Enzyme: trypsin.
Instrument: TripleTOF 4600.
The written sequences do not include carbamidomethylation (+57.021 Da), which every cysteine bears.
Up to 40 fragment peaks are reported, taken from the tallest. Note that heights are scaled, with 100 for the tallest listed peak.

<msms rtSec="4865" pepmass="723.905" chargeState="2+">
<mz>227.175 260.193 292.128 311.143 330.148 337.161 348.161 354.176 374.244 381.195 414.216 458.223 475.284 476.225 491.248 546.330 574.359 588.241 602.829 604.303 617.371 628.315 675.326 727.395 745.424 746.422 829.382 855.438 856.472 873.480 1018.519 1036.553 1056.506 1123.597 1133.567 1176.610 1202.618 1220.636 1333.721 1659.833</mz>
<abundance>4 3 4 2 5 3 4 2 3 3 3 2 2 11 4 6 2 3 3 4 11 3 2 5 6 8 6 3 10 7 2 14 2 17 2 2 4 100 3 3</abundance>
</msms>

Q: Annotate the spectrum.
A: 260.193 -> y2 +LK | 374.244 -> y3 +N | 475.284 -> y4 +T | 546.330 -> y5 +A | 617.371 -> y6 +A | 745.424 -> y7 +Q | 873.480 -> y8 +Q | 1036.553 -> y9 +Y | 1123.597 -> y10 +S | 1220.636 -> y11 +P | 1333.721 -> y12 +I | 227.175 -> b2 +LI | 856.472 -> y8-17 | 1018.519 -> y9-18 | 1202.618 -> y11-18 | 330.148 -> int. PSY-18 | 348.161 -> int. PSY

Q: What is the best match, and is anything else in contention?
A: LIPSYQQAATNLK - 99%

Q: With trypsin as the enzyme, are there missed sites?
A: No.

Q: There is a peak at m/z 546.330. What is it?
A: mz=546.330; ion=y5; description=the last 5 residues (ATNLK), charge 1+

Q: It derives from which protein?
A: Protein disulfide-isomerase A5 (pdia5.L, Q6DF81), residues 193 to 205 (other genes whose proteins hold it: 1).

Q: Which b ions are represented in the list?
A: b2.